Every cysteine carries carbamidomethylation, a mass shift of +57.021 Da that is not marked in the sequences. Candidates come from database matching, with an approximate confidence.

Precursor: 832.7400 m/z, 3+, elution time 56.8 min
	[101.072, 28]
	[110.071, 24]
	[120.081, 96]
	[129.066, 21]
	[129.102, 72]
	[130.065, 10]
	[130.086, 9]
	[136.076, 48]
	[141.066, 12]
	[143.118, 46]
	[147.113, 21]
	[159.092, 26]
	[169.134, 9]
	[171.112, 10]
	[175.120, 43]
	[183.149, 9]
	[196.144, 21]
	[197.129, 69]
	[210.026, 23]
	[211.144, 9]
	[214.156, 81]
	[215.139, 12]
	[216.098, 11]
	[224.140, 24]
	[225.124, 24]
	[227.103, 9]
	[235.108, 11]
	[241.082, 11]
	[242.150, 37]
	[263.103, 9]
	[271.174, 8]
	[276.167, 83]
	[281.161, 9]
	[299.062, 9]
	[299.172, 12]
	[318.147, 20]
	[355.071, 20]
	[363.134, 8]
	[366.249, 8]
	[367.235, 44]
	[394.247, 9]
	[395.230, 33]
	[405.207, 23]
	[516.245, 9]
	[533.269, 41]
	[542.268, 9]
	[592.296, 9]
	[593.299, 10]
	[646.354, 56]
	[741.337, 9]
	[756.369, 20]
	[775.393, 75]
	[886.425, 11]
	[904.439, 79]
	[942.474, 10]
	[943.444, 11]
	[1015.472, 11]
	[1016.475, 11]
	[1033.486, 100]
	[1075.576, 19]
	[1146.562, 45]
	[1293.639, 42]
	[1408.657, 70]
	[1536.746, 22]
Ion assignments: 175.120 = y1 | 276.167 = y2 | 405.207 = y3 | 533.269 = y4 | 646.354 = y5 | 775.393 = y6 | 904.439 = y7 | 1033.486 = y8 | 1146.562 = y9 | 1293.639 = y10 | 1408.657 = y11 | 1536.746 = y12 | 242.150 = b2 | 299.172 = b3 | 516.245 = y4-NH3 | 886.425 = y7-H2O | 1015.472 = y8-H2O | 224.140 = b2-H2O | 225.124 = b2-NH3 | 281.161 = b3-H2O | 394.247 = b4-H2O | 395.230 = b4-NH3 | 542.268 = b5-NH3 | 756.369 = b7-H2O | 943.444 = b8-NH3 | 593.299 = b10-H2O(2+) | 101.072 = a1 | 214.156 = a2 | 271.174 = a3 | 143.118 = internal-LG-CO | 171.112 = internal-LG | 216.098 = internal-TN | 235.108 = internal-DF-CO | 263.103 = internal-DF | 318.147 = internal-GIM(+15.99) | 363.134 = internal-M(+15.99)TN | 120.081 = immonium F | 159.092 = immonium W | 1016.475 = y8-H2O 13C
Possible identities: {"QLGIM(+15.99)TNWKDFLEEELQETR": 0.99}
Elemental formula: C109H170N28O37S | Theoretical neutral mass: 2495.2002 Da | Precursor mass error: -0.8 ppm | Share of listed intensity explained: 71% | Bond coverage: 14 of 19 | Order not shown by the fragments: Q1-L2, I4-W8

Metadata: The specimen is from Homo sapiens. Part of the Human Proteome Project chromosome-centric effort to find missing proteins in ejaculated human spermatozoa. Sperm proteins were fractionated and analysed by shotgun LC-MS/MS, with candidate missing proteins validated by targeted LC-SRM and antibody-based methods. The proteins underwent trypsin digestion. Fragmentation = HCD.